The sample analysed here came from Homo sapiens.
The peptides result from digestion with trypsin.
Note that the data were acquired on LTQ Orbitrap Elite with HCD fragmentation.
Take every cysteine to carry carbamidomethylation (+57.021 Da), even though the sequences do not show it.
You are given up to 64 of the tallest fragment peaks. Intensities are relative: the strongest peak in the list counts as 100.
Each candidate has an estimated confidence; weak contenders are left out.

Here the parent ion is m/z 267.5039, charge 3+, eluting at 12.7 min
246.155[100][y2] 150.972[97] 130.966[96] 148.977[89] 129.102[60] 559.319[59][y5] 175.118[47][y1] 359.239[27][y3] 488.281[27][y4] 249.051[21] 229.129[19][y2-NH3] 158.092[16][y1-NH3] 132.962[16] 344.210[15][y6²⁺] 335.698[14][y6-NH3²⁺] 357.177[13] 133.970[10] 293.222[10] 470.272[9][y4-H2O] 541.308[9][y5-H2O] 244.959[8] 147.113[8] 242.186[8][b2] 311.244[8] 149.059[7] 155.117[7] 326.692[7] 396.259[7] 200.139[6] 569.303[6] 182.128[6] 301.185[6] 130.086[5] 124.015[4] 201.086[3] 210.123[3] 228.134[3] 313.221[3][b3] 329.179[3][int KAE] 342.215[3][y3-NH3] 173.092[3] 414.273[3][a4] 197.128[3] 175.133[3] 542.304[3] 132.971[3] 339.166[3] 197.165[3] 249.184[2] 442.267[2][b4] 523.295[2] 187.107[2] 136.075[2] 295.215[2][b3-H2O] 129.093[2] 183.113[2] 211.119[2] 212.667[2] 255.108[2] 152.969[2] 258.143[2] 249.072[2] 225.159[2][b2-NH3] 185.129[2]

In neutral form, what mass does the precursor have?
Using (m/z − 1.00728) × 3, the mass is 799.490 Da.

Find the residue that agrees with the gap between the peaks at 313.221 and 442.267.
Here the gap is 129.046, a match for glutamate (E) with its residue mass of 129.043.

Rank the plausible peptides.
LKAEIAR
Chance of being right: 99%

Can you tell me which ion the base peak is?
m/z 246.155 is due to y2, that is, the last 2 residues (AR), charge 1+.

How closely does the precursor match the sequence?
The computed m/z is 267.5045; the error is therefore -2.1 ppm.